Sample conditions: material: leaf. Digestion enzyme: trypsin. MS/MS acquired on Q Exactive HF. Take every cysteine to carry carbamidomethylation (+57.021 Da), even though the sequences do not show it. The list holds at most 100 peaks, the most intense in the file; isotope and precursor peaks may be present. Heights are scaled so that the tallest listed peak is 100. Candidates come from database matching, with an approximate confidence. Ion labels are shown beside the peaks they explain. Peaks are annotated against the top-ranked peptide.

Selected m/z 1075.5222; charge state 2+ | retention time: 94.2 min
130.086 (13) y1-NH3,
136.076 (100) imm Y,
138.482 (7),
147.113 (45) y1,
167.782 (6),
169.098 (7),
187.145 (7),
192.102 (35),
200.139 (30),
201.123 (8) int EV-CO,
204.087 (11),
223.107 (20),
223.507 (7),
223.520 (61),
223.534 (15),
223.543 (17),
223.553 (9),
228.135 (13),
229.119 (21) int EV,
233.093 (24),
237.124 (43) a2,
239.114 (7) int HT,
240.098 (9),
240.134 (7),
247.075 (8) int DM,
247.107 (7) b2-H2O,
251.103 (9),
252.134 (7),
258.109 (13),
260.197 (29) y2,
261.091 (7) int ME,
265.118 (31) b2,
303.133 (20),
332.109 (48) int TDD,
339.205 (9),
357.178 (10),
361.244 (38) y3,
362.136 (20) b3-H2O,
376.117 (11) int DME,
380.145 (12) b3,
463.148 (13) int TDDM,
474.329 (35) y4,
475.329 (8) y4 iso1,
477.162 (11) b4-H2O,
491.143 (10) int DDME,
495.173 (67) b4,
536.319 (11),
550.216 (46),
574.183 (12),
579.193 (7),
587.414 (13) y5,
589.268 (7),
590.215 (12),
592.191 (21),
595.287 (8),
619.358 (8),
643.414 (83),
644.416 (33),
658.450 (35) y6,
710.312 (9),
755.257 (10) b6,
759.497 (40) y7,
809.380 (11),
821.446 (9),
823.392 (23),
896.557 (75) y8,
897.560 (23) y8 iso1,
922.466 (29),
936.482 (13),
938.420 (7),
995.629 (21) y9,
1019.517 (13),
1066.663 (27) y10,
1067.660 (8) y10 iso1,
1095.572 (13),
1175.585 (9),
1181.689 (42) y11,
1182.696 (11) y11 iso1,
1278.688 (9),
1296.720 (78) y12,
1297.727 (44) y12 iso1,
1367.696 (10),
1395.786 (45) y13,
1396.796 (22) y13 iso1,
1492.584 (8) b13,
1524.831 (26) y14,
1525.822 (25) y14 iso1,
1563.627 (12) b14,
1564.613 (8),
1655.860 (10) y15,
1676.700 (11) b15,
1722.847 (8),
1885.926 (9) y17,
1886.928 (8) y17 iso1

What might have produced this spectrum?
{"YTDDMEVDDAVHTAILTLK": 0.99}

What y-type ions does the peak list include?
y1, y2, y3, y4, y5, y6, y7, y8, y9, y10, y11, y12, y13, y14, y15 and y17.